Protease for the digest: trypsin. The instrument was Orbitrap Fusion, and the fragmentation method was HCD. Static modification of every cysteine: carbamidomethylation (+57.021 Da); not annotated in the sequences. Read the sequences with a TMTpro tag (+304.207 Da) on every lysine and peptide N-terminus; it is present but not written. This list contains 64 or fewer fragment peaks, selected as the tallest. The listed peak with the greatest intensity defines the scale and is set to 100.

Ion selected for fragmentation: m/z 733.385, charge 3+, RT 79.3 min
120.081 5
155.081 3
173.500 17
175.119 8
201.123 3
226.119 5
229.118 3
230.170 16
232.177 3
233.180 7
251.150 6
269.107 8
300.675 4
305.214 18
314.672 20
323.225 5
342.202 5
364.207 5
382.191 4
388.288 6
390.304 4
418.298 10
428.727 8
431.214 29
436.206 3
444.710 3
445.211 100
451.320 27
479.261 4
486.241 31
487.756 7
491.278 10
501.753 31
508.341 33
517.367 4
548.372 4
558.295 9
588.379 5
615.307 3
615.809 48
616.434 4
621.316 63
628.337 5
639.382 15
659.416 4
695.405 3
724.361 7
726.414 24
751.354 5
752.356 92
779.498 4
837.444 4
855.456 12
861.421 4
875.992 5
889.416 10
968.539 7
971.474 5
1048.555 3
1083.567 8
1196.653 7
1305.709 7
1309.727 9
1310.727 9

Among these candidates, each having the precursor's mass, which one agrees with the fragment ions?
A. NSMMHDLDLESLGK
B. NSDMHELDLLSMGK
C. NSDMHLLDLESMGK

C. A count of matched b and y ions gives 2 for A, 9 for B and 16 for C.

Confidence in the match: almost certain, 99%
Annotation:
451.320	y1
508.341	y2
639.382	y3
726.414	y4
855.456	y5
968.539	y6
1083.567	y7
1196.653	y8
1309.727	y9
621.316	b3
752.356	b4
889.416	b5
445.211	b5(2+)
501.753	b6(2+)
558.295	b7(2+)
615.809	b8(2+)
837.444	y5-18
436.206	b5-18(2+)
724.361	a4
861.421	a5
201.123	int(LD-28)
229.118	int(LD)
251.150	int(HL)
269.107	int(MH)
342.202	int(LLD)
382.191	int(MHL)
479.261	int(HLLD)
305.214	intact tag
1310.727	y9 13C